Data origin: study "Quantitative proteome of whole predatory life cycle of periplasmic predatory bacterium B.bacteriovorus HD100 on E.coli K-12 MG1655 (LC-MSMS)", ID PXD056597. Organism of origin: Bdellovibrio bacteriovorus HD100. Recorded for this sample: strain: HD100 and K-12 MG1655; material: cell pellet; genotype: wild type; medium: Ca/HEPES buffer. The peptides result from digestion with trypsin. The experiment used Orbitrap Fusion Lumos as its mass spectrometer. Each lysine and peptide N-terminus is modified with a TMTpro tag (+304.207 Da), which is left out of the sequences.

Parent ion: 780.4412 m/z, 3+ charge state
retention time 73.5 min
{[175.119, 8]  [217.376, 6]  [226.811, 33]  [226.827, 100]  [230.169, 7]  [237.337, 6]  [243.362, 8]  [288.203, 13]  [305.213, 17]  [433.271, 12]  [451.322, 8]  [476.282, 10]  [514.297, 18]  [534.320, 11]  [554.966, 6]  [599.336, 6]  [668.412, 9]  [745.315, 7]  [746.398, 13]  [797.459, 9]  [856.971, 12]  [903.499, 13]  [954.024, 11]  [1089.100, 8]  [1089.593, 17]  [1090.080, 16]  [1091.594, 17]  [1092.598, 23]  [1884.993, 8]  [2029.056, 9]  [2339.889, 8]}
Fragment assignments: 175.119 = y1 +R; 288.203 = y2 +L; 514.297 = y4 +PE; 668.412 = y8^2; 797.459 = y10^2 +EE; 903.499 = y12^2 +PD; 954.024 = y13^2 +T; 433.271 = b1 +Q; 534.320 = b2 +T; 746.398 = b4 +PD; 856.971 = b9^2; 305.213 = cleaved tag
Best hit: QTPDEEYLKIPELR
Confidence in the match: 99%
Modified residues: only the fixed ones; Precursor error: -0.5 ppm; Protein's organism: Bdellovibrio bacteriovorus